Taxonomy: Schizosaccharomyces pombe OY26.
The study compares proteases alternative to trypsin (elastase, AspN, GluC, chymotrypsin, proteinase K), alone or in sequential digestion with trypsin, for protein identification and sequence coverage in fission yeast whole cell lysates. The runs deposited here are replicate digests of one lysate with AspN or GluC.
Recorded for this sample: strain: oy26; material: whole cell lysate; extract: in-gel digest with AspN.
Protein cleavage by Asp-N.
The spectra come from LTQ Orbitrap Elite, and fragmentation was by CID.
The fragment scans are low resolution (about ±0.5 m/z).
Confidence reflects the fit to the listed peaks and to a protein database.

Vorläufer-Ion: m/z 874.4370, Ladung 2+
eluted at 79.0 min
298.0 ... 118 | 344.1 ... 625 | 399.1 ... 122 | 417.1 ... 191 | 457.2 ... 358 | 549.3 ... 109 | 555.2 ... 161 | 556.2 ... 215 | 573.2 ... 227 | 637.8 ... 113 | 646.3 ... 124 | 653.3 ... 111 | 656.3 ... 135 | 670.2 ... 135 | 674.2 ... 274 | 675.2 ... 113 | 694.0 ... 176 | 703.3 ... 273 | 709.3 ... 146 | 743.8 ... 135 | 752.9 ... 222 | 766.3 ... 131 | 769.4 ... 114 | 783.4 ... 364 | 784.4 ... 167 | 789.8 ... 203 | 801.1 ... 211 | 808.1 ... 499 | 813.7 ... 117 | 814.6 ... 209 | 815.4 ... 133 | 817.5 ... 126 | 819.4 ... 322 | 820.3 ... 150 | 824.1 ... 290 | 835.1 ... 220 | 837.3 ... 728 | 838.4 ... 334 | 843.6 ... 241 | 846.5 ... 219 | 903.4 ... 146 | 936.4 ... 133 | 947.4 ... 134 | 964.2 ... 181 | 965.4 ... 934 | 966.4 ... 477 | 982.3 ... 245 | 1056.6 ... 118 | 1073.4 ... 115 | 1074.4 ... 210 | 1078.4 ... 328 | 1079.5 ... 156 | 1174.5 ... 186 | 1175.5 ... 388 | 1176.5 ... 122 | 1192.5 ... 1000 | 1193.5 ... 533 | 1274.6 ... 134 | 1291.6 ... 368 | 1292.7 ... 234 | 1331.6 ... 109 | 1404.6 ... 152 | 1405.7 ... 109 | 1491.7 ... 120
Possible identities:
  DEVLVNIKYTGVC(+57.02)HT [high]
Monoisotopic mass: 1746.8611 Da
Intensity explained: 66%
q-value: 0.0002
Order taken from the database: D1-V3, G11-V12, H14-T15
Peak annotations: 344.1 is b3; 399.1 is y3-H2O; 417.1 is y3; 457.2 is b4; 555.2 is y5-H2O; 556.2 is b5; 573.2 is y5; 646.3 is y11^2+; 653.3 is b6-NH3; 656.3 is y6-H2O; 670.2 is b6; 674.2 is y6; 675.2 is y6 isotope; 766.3 is b7-NH3; 783.4 is b7; 784.4 is b7 isotope; 837.3 is y7; 838.4 is y7 isotope; 947.4 is y8-H2O; 965.4 is y8; 966.4 is y8 isotope; 1056.6 is b9-H2O; 1074.4 is b9; 1078.4 is y9; 1079.5 is y9 isotope; 1174.5 is y10-H2O; 1175.5 is b10 or y10-NH3; 1192.5 is y10; 1193.5 is y10 isotope; 1274.6 is y11-NH3; 1291.6 is y11; 1292.7 is y11 isotope; 1331.6 is b12; 1404.6 is y12; 1405.7 is y12 isotope; 1491.7 is b13